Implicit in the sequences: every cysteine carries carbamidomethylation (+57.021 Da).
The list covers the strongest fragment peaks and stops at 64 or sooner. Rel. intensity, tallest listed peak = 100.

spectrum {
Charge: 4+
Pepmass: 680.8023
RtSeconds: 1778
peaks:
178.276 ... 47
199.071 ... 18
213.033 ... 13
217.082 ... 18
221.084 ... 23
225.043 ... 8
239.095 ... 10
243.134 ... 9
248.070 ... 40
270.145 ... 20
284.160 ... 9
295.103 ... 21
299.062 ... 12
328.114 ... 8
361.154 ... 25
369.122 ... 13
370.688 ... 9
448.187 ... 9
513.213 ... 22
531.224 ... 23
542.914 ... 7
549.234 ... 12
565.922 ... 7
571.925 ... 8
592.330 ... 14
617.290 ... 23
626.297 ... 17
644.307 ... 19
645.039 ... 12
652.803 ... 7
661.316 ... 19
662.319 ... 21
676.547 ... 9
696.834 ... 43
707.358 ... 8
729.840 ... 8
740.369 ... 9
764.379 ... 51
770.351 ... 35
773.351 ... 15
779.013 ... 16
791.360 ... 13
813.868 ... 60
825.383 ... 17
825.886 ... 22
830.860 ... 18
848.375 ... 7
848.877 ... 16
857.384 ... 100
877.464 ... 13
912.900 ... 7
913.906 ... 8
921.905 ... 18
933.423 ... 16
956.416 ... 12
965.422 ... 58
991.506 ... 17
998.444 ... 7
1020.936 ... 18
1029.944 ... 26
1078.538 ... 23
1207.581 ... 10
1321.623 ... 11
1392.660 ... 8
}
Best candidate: SCLSTIESESSM(ox)ANESNIGDESTKK
ID confidence: 0.99
Monoisotopic mass: 2719.1800 Da; Mass error: +0.0 ppm; Backbone bonds with an ion: 19 of 24; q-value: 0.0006; Source protein: Minichromosome maintenance protein 5 (MCM5, P29496); Protein positions: 210-234; Protein's organism: Saccharomyces cerevisiae; Measured neutral mass: 2719.180 Da; Order not fixed by the main ion series: S1-C2, E21-K25
Ions assigned:
ES-H2O internal	199.071
ES internal	217.082
IE internal	243.134
b2+	248.070
b3+	361.154
b4+	448.187
b5-H2O+	531.224
y15+++	542.914
b5+	549.234
y16+++	571.925
y5+	592.330
b6-H2O+	644.307
y12-NH3++	652.803
y12++	661.316
b6+	662.319
p-NH3++++	676.547
y13++	696.834
y6+	707.358
y7+	764.379
y14++	770.351
b7-H2O+	773.351
b7+	791.360
y15++	813.868
y16-CH4SO++	825.383
y16-CH4SO++ 13C	825.886
y16-H2O++	848.375
y16-NH3++	848.877
y16++	857.384
y8+	877.464
y17-H2O++	912.900
y17++	921.905
y18-CH4SO++	933.423
y18-H2O++	956.416
y18++	965.422
y9+	991.506
y19-H2O++	1020.936
y19++	1029.944
y10+	1078.538
y11+	1207.581
y12+	1321.623
y13+	1392.660

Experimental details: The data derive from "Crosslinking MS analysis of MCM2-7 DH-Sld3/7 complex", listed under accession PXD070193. Species of origin: Saccharomyces cerevisiae. Conditions of this sample: run type: fraction series; material: purified MCM2-7 double hexamer-Sld3/Sld7 protein complex; treatment: BS3 crosslinking; dose: 5 mM BS3; extract: tryptic peptides, size exclusion enriched crosslinked peptides; fraction: SEC fraction 8. The digest was prepared with trypsin. These spectra were measured on Orbitrap Fusion Lumos.